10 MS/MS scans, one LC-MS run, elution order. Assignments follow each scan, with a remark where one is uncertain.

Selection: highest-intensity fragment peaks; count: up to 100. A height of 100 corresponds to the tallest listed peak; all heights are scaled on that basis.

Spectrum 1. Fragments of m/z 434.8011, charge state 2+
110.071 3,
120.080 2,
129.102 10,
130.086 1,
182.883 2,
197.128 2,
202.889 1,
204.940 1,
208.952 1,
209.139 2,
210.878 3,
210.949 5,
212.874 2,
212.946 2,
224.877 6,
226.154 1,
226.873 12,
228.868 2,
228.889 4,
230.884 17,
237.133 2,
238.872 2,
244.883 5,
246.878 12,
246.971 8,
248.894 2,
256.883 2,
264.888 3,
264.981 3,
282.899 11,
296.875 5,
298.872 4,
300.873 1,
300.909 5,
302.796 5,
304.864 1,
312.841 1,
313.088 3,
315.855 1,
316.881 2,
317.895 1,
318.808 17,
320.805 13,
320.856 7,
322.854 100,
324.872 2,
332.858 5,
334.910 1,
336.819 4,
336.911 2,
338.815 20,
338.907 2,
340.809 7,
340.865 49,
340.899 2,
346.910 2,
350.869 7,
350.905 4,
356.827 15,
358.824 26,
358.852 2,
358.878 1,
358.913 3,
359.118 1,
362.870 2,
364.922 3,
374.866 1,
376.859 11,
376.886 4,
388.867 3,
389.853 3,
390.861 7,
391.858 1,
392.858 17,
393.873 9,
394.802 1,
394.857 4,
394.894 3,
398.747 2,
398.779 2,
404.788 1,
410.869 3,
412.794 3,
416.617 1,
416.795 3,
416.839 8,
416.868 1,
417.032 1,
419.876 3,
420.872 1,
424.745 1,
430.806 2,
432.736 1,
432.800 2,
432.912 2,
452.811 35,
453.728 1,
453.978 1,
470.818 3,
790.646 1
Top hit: unidentified

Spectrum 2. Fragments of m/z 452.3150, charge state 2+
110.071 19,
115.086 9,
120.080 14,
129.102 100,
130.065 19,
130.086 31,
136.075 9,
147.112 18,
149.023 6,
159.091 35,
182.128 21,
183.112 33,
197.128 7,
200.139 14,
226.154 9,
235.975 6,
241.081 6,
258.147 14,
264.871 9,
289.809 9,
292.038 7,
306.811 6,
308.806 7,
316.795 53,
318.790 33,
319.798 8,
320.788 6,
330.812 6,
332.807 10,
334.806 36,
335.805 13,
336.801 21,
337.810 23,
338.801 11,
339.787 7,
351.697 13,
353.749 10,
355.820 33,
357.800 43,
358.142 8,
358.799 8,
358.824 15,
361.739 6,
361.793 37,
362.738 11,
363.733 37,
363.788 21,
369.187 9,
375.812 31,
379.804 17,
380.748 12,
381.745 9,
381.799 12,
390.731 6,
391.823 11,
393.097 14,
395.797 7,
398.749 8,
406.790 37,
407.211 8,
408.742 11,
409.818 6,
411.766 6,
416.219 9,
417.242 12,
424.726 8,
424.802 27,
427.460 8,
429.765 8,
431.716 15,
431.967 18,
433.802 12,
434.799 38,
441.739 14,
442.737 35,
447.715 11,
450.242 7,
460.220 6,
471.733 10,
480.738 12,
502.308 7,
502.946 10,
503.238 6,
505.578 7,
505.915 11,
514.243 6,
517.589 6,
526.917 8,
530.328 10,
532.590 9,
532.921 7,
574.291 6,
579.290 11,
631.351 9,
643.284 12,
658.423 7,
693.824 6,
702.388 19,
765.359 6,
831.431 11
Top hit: no peptide assigned

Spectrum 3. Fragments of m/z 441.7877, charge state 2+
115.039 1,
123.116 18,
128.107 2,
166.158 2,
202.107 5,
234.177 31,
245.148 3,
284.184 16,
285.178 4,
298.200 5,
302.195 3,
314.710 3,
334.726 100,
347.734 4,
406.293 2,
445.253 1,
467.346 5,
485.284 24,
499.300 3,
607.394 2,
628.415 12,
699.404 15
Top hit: no peptide assigned

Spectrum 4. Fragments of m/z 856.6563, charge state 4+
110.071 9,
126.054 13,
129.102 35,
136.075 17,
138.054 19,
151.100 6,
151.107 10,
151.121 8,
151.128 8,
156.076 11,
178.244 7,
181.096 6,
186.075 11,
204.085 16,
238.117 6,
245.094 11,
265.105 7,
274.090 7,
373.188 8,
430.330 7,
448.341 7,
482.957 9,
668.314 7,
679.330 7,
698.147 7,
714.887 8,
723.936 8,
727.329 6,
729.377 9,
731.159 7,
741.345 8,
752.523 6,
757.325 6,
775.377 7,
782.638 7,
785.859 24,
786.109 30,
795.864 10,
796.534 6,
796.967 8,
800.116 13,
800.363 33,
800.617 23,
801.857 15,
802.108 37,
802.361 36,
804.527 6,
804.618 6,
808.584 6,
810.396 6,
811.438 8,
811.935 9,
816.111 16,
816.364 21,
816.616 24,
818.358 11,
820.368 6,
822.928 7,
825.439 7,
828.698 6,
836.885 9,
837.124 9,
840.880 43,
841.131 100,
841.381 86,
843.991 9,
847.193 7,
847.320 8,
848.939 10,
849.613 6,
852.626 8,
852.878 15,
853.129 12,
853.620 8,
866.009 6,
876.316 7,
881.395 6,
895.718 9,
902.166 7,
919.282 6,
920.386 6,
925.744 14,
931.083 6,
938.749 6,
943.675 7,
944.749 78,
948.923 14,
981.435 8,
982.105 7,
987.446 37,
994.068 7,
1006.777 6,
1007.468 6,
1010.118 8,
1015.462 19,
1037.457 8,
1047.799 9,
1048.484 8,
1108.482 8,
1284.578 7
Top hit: not identified

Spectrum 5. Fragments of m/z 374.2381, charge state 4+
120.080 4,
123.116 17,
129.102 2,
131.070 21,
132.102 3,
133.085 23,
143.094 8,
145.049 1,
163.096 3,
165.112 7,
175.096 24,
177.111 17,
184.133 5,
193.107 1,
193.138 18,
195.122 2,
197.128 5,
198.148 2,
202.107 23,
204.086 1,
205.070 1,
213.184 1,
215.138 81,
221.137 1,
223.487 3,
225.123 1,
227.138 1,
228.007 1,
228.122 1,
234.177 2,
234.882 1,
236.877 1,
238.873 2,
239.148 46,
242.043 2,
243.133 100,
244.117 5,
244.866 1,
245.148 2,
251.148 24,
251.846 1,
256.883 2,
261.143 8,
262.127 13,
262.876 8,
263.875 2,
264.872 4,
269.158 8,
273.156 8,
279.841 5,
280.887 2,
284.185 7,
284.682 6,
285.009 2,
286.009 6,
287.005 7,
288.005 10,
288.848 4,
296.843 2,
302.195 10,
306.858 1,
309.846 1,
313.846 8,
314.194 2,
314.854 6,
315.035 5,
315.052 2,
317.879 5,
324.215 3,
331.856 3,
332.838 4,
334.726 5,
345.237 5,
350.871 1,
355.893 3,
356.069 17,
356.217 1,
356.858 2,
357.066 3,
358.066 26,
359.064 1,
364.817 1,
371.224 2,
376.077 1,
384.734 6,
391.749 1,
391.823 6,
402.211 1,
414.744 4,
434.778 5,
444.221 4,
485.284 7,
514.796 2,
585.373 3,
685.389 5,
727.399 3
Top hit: no confident match

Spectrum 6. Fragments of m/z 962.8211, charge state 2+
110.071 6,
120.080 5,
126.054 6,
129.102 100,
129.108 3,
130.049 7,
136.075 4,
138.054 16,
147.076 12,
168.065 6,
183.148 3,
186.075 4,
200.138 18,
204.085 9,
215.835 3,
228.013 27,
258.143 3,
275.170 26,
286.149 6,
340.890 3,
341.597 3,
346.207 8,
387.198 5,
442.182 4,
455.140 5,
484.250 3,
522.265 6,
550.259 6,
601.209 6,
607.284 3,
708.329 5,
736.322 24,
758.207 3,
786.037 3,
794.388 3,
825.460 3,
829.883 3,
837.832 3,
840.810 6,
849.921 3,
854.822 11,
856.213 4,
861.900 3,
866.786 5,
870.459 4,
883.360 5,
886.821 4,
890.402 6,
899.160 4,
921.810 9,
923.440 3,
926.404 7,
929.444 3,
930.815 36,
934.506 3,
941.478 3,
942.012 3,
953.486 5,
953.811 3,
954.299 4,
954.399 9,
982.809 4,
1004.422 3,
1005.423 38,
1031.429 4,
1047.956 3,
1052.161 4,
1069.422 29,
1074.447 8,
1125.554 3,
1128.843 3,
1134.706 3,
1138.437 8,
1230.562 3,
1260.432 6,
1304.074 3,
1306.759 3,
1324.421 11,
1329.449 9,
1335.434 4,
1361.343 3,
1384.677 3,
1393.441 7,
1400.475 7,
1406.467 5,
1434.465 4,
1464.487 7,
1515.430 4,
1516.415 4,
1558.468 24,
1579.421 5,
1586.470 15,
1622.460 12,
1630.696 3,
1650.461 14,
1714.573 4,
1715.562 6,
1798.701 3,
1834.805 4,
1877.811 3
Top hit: unassigned

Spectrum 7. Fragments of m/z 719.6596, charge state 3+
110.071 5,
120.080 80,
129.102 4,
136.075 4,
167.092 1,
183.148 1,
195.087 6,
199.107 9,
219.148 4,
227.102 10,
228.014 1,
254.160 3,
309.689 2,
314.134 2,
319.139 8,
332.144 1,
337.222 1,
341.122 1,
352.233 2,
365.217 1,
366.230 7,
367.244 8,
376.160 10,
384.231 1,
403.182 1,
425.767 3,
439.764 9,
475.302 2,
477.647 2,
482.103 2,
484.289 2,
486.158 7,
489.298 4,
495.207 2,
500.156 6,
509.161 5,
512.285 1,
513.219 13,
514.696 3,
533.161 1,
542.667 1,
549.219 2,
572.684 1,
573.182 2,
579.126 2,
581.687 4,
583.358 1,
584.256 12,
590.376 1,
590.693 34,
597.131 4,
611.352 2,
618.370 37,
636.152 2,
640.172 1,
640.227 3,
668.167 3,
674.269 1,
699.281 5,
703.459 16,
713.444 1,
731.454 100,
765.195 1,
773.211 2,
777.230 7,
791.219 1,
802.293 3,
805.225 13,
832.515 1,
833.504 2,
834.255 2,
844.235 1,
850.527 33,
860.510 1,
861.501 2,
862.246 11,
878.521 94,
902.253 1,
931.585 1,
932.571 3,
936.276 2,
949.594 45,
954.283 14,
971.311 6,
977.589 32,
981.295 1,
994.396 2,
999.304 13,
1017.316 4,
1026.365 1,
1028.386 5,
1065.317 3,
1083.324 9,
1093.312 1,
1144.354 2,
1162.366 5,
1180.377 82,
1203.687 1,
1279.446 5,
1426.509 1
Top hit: not identified

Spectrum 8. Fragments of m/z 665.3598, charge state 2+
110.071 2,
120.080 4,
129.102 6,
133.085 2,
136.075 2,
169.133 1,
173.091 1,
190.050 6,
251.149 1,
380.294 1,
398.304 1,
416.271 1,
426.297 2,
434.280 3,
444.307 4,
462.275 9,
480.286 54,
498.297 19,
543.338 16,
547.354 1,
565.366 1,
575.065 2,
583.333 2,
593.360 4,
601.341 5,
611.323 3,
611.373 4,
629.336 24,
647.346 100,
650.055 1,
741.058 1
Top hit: unknown

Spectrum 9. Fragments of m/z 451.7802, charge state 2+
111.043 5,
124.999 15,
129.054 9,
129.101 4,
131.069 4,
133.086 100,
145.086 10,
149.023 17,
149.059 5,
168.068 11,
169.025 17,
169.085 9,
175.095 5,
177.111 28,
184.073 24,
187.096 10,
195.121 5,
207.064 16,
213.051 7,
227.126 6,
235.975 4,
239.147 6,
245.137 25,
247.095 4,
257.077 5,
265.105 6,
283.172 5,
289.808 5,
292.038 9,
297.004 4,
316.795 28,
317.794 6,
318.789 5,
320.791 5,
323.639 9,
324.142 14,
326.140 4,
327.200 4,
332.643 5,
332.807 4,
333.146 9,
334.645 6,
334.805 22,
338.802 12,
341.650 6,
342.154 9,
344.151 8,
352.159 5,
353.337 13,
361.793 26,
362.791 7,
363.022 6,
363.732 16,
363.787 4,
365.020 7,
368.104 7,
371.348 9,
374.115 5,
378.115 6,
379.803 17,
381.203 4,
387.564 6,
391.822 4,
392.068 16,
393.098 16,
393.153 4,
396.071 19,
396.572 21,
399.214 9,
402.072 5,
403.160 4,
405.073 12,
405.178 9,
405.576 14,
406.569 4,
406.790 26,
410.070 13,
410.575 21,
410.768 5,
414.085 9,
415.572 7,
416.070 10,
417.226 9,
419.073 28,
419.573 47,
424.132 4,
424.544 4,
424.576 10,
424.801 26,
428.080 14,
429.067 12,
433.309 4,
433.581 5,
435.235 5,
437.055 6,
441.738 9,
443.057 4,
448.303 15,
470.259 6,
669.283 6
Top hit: no peptide assigned

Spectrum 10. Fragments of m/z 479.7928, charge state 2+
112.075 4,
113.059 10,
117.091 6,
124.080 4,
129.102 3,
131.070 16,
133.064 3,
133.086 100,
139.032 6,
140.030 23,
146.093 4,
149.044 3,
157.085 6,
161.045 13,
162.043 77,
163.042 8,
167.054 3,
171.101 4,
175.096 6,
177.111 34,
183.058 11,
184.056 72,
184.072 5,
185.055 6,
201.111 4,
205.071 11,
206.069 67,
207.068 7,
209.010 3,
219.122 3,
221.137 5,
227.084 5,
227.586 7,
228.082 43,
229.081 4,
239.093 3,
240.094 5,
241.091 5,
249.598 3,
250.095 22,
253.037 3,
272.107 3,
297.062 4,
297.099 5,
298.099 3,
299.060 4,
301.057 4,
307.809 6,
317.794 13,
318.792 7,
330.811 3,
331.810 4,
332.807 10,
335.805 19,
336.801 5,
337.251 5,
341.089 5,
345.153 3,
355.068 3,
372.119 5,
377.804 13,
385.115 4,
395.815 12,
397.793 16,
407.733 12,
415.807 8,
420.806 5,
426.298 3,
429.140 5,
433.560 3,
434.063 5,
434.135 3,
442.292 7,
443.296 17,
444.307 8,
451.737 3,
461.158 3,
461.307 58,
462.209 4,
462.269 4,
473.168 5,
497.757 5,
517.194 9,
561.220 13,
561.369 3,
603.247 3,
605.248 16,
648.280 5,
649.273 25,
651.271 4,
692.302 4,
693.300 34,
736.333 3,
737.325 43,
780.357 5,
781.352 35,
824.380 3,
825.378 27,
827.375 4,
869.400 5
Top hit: unknown

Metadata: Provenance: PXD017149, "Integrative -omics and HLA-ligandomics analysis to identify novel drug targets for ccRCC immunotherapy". The analysed material came from Homo sapiens. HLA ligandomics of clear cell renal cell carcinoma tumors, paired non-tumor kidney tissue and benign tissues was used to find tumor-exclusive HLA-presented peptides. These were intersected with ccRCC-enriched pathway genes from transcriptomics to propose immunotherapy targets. Sample conditions: material: tumor tissue; clinical group: clear cell renal cell carcinoma; extract: HLA class II peptides (Tü39 and L243 immunoprecipitation). The analysis was done without digesting the sample with a protease. Instrument and fragmentation method: LTQ Orbitrap, HCD.